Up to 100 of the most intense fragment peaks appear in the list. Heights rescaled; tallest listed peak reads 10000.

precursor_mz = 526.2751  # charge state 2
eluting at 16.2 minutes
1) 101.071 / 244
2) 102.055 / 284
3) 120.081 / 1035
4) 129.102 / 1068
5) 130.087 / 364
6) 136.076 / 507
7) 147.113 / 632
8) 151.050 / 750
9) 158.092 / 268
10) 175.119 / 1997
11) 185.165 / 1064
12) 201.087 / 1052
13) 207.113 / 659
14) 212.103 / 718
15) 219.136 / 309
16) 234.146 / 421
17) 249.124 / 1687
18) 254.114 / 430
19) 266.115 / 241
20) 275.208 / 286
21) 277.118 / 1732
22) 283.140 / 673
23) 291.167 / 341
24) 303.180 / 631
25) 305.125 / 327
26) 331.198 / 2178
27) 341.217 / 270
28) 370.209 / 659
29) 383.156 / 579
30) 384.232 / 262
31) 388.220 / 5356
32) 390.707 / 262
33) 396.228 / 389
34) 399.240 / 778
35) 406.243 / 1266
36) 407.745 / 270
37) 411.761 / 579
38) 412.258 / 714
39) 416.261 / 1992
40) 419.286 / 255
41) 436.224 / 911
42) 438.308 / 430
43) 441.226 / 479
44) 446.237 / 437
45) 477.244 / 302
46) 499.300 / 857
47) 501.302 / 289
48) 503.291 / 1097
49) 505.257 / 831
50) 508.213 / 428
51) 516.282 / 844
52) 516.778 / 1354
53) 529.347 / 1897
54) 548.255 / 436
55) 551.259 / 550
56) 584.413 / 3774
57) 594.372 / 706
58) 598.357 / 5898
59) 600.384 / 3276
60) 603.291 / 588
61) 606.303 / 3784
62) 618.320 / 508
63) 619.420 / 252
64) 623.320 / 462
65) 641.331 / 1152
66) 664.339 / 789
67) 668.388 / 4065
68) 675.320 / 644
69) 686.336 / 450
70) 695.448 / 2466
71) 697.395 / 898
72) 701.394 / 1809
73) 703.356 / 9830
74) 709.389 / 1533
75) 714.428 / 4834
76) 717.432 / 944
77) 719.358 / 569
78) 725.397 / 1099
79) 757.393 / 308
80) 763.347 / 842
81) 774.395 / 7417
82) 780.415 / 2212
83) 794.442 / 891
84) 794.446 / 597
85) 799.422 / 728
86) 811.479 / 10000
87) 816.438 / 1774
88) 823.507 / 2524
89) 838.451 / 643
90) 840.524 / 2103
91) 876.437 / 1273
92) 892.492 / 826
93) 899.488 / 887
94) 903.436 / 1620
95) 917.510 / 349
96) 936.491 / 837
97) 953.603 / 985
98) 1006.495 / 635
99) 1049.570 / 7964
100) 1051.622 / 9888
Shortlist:
  [Gln->pyro-Glu]-QAAEAPLPSGK [90%]
Modified residues: cyclisation to pyroglutamate on the N-terminus
Formula: C46H74N12O16
Calculated mass: 1050.5346 Da
Error: +1.0 ppm
Bonds covered: 7 of 10
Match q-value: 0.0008
Assignments: 147.11 y1, 291.17 y3, 388.22 y4, 501.30 y5, 598.36 y6, 254.11 b3, 383.16 b4, 129.10 y1-H2O, 130.09 y1-NH3, 370.21 y4-H2O, 101.07 immonium Q, 102.06 immonium E

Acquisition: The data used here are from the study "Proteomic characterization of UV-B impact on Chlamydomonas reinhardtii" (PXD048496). Organism: Chlamydomonas reinhardtii. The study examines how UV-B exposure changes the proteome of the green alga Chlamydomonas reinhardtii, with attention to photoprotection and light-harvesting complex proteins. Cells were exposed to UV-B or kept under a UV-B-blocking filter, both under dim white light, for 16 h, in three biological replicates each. Sample conditions: material: cells, membrane-enriched pellet; treatment: control (UV-B blocked); time: 16 h; medium: High Salt Medium. Cleavage enzyme: trypsin. Instrument used: Q Exactive HF.